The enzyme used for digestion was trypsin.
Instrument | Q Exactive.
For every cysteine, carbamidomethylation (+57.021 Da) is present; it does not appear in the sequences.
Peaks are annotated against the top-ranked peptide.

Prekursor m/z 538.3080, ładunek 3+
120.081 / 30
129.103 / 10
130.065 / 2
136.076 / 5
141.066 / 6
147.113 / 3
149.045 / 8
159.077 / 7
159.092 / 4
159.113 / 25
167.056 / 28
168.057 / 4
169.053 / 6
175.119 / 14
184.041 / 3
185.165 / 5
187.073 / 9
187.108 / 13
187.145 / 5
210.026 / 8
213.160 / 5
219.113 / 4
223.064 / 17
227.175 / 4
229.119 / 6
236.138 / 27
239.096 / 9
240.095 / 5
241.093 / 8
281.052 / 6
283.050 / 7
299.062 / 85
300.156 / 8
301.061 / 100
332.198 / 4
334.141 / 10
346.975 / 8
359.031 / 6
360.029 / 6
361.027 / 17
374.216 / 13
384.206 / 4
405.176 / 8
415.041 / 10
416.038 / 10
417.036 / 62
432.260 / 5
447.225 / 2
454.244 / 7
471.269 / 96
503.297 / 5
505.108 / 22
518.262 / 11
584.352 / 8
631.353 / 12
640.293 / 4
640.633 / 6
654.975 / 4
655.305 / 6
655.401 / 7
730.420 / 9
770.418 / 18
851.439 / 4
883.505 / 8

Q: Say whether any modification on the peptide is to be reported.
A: No, nothing to report.

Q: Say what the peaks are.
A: {"y1": 175.119, "y4": 374.216, "y5": 471.269, "y5 2+": 236.138, "y6": 584.352, "y8": 770.418, "y9": 883.505, "b2": 187.073, "b3": 334.141, "b4": 405.176, "b5": 518.262, "b6": 631.353, "b7": 730.420, "y5-NH3": 454.244, "a2": 159.077, "int IDA": 300.156, "int FAL": 332.198, "int DFAL": 447.225, "Imm-F": 120.081}

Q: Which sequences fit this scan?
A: ADFALLVIDALPGAAR 99%

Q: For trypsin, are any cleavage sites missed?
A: None were missed.

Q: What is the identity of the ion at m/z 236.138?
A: Ion y5 2+ is the peak at m/z 236.138: the last 5 residues (PGAAR), charge 2+.